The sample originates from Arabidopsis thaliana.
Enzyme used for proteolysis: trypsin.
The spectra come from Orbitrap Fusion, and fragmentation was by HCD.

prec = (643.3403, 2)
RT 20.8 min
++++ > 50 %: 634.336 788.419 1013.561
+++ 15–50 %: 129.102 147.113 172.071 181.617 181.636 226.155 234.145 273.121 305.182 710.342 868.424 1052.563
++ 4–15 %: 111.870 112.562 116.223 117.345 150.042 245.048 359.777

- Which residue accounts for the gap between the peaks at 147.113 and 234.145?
  gap=87.032; residue=serine (S); residue mass=87.032

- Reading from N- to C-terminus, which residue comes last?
  K, lysine.

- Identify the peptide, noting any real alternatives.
  NGTPKPDASIASK
Estimated confidence: confident

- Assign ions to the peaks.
  147.113 y_1 +K | 234.145 y_2 +S | 305.182 y_3 +A | 788.419 y_8 | 1013.561 y_10 +PK | 172.071 b_2 +NG | 273.121 b_3 +T | 710.342 b_7 | 868.424 b_9 +AS | 129.102 y_1-H2O | 634.336 p-H2O²⁺ | 226.155 PK internal

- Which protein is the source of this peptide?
  Protein REDUCED CHLOROPLAST COVERAGE 1 (REC1, F4HS99), residues 1112 to 1124; it is shared, with other genes numbering 4.

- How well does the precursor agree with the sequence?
  That is an error of -1.0 ppm, since the calculated m/z is 643.3410.